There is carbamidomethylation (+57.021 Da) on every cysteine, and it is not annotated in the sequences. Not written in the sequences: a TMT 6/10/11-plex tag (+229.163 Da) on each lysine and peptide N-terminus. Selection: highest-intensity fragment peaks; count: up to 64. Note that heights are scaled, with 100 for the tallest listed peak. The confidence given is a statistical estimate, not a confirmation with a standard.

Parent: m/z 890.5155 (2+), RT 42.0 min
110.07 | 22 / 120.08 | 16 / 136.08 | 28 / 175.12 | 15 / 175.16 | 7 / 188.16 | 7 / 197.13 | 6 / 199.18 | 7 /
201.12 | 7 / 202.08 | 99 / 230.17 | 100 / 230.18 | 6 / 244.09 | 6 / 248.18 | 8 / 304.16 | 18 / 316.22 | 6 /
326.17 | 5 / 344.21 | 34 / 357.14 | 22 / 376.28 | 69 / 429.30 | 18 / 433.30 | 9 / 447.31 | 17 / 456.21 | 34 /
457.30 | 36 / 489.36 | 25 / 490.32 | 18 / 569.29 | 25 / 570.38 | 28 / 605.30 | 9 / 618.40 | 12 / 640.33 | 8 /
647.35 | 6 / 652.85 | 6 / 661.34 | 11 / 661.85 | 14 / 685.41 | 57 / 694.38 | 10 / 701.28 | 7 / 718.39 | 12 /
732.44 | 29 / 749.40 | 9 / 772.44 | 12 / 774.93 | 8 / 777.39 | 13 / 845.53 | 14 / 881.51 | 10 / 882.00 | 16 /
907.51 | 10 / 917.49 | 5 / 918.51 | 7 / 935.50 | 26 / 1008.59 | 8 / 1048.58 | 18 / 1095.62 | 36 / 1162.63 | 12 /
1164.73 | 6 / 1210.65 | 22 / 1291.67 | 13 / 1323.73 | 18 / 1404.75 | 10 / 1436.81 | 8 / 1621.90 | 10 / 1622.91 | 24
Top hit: NLIDSYINELK (99%)
Mods: only the fixed ones
Formula: C75[13C]8H136N16[15N]2O24
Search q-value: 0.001
Precursor neutral mass: 1779.016 Da
Residues whose order the peaks leave open: none
Labelled peaks:
mz,ion
136.08,immonium Y
230.17,tag ion
244.09,internal NE
316.22,a1+
344.21,b1+
376.28,y1+
429.30,a2+
457.30,b2+
489.36,y2+
570.38,b3+
618.40,y3+
685.41,b4+
732.44,y4+
772.44,b5+
845.53,y5+
881.51,prec-H2O++
882.00,prec-NH3++
907.51,a6+
917.49,b6-H2O+
935.50,b6+
1008.59,y6+
1048.58,b7+
1095.62,y7+
1162.63,b8+
1210.65,y8+
1291.67,b9+
1323.73,y9+
1404.75,b10+
1436.81,y10+

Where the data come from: Organism(s): Chryseobacterium sp. P567. Experimental condition: strain: WX1; material: cells; time: 24 h; medium: doxycycline degradation medium. enzyme=trypsin. Measured on Orbitrap Exploris 480 (HCD).